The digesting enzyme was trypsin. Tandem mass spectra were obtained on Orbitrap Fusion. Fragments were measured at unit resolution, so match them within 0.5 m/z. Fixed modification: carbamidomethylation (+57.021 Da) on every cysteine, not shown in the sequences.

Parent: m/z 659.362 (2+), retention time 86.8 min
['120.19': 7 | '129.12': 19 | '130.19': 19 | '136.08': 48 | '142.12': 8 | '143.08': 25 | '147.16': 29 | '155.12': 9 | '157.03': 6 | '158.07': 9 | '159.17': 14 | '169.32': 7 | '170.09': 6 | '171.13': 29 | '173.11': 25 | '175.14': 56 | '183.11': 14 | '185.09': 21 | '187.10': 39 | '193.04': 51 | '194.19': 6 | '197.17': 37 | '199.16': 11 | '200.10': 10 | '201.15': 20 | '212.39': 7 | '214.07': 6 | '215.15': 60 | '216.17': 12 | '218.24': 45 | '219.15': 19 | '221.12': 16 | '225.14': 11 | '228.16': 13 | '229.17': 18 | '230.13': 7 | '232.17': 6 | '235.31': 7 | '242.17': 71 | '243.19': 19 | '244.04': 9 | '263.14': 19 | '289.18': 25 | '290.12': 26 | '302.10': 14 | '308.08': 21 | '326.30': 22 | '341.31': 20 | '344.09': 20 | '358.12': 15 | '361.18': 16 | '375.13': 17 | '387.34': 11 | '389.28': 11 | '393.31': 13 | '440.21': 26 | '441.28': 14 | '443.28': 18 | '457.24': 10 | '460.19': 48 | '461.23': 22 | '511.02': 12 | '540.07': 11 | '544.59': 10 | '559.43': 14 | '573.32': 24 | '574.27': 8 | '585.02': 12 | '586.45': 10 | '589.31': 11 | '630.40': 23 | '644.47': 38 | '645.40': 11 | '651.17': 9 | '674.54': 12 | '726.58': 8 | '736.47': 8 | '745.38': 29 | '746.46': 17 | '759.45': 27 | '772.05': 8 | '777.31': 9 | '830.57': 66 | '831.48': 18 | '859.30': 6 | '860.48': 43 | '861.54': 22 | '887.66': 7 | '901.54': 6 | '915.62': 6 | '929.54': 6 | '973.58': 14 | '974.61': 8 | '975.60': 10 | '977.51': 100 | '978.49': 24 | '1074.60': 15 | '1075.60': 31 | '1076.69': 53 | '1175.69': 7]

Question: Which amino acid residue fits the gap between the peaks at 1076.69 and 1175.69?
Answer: Subtraction gives 99.00, which matches the residue mass of valine (V) (99.07).

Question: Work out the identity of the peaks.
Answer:
175.14	y1 +R
290.12	y2 +D
460.19	y4 +GL
573.32	y5 +L
644.47	y6 +A
759.45	y7 +D
830.57	y8 +A
977.51	y9 +F
1076.69	y10 +V
1175.69	y11 +V
143.08	b2 +AA
242.17	b3 +V
341.31	b4 +V
559.43	b6 +FA
745.38	b8 +DA
915.62	b10 +LG
157.03	y1-H2O
158.07	y1-NH3
443.28	y4-NH3
214.07	a3
120.19	Imm-F
574.27	y5 isotope
645.40	y6 isotope
746.46	b8 isotope
831.48	y8 isotope
978.49	y9 isotope

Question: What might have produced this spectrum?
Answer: AAVVFADALGLDR
Conf.: 0.99
Runners-up: none in contention